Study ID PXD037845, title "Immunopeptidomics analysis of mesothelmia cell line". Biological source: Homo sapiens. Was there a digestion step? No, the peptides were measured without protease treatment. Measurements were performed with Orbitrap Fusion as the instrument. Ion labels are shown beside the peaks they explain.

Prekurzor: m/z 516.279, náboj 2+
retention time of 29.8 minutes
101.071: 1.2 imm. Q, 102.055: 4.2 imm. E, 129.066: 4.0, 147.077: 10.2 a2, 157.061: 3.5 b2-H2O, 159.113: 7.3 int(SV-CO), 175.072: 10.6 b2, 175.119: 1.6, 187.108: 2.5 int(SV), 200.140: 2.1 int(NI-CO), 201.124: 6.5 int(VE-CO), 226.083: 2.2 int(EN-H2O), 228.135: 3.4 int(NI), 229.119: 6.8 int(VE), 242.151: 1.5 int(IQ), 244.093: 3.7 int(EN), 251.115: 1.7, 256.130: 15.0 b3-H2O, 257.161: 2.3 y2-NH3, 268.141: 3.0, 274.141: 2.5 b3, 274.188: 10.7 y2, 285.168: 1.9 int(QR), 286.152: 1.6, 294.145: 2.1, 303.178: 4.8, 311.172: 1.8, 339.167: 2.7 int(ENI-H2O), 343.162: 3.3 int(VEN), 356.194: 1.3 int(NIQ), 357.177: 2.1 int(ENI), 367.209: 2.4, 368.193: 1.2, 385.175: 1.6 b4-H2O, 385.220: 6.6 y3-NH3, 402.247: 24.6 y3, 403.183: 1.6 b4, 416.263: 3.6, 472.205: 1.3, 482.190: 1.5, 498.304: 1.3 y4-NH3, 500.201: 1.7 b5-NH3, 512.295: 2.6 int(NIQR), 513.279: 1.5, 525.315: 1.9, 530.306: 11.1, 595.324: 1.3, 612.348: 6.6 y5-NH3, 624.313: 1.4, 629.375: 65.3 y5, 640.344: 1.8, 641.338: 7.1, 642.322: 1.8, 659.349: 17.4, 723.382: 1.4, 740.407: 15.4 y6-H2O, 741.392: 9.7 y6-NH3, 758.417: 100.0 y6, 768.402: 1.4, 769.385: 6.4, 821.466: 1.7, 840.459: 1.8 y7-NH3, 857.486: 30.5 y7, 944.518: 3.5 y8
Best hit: SSVENIQRV (prob. 0.99)
Modified residues: none; Formula: C42H74N14O16; Calculated mass: 1030.5407 Da; Matched intensity: 81%; Backbone bonds with an ion: 6 of 8; Measured neutral mass: 1030.543 Da